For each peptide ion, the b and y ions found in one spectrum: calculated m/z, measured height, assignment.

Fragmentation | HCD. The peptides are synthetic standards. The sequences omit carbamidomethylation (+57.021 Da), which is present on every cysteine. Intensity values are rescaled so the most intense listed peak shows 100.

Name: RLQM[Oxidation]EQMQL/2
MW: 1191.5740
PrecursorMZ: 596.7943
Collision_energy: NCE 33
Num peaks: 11
132.102 21 y1
260.160 13 y2
337.668 13 b5^2
398.251 39 b3
401.697 15 b6^2
467.218 12 b7^2
545.286 26 b4
674.329 44 b5
802.388 100 b6
933.428 58 b7
1061.487 10 b8

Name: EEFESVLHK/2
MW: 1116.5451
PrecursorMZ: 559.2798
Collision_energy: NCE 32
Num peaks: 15
147.113 38 y1
259.092 70 b2
284.172 50 y2
356.703 4 y6^2
397.256 36 y3
406.161 9 b3
430.237 74 y7^2
494.759 9 y8^2
496.324 19 y4
535.203 2 b4
583.356 100 y5
712.399 64 y6
859.467 92 y7
971.447 8 b8
988.510 5 y8

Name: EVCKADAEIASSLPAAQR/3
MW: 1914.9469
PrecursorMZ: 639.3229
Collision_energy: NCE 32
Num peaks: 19
175.119 6 y1
229.118 4 b2
271.656 18 y5^2
303.178 1 y2
328.198 1 y6^2
374.215 3 y3
445.252 6 y4
452.197 4 b8^2
508.740 6 b9^2
542.305 100 y5
544.258 4 b10^2
655.389 9 y6
703.308 2 b6
742.421 15 y7
774.345 1 b7
829.453 29 y8
900.490 12 y9
903.388 30 b8
1016.472 7 b9